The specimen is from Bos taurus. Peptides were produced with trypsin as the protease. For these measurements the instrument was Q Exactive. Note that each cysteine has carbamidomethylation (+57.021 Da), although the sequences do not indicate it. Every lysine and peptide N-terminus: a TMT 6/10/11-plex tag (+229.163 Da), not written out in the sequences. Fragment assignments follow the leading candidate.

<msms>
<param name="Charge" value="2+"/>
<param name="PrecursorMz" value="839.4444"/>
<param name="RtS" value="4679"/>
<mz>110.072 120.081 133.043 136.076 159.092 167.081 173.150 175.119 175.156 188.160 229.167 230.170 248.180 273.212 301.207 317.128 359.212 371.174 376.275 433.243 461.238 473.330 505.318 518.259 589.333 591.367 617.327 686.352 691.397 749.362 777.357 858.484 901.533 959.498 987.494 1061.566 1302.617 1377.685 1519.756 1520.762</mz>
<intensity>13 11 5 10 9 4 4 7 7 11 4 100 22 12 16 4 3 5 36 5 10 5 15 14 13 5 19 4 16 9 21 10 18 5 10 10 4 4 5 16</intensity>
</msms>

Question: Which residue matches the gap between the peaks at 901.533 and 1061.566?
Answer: gap=160.033; residue=cysteine (C) with carbamidomethylation; residue mass=160.031

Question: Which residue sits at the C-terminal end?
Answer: Lysine, K.

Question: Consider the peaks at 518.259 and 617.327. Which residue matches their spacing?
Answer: Difference 99.068, in line with valine (V) (residue mass 99.068).

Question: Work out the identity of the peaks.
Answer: 230.170 tag ion, 376.275 y1, 777.357 b5, 617.327 b4, 901.533 y5, 301.207 b1, 691.397 y3, 505.318 y2, 518.259 b3, 589.333 a4, 273.212 a1, 461.238 b2, 987.494 b7, 1061.566 y6, 159.092 imm. W, 749.362 a5, 959.498 a7, 133.043 imm. C(cam), 371.174 int. CPL, 433.243 a2, 317.128 int. CGV, 1302.617 b9, 1377.685 y9

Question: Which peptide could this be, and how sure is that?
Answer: ACGVCPLWEK
Posterior probability: 99%

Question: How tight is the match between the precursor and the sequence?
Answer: The theoretical m/z is 839.4465, which gives an error of -2.5 ppm.

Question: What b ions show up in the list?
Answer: b1, b2, b3, b4, b5, b7 and b9.

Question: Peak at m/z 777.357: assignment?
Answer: m/z 777.357 is labelled b5, which refers to the first 5 residues (ACGVC), charge 1+.

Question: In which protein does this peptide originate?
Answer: Complement component C7 (C7, Q29RQ1), residues 772 to 781.